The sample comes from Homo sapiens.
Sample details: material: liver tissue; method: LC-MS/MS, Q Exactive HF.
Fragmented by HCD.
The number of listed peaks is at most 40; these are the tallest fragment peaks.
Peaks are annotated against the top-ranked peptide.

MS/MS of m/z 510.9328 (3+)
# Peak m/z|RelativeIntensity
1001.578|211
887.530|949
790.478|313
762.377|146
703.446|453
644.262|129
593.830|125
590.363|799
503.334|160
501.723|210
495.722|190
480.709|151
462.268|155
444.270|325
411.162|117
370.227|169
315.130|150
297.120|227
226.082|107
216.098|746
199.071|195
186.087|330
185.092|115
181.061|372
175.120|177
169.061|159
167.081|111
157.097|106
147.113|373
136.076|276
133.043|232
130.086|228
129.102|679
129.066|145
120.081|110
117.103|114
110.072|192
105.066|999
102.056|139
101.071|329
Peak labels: 101.071: Q immonium, 102.056: E immonium, 129.102: y1-H2O, 130.086: y1-NH3, 147.113: y1, 157.097: internal-PS-CO, 167.081: internal-PS-H2O, 185.092: internal-PS, 186.087: internal-GQ, 199.071: b2-NH3, 216.098: b2, 297.120: internal-QEG-H2O, 315.130: internal-QEG, 444.270: y8²⁺, 503.334: y4, 590.363: y5, 593.830: y11²⁺, 644.262: b6, 703.446: y6, 790.478: y7, 887.530: y8, 1001.578: y9
Peptide matches: {"SQEGQNPSLSSIRK": 0.99}
Modifications: none
Elemental formula: C62H107N21O24
Calculated mass: 1529.7798 Da
Backbone bonds with an ion: 9 of 13
Organism: Homo sapiens
Residues the ladder does not order: S1-Q2, G4-Q5, S11-R13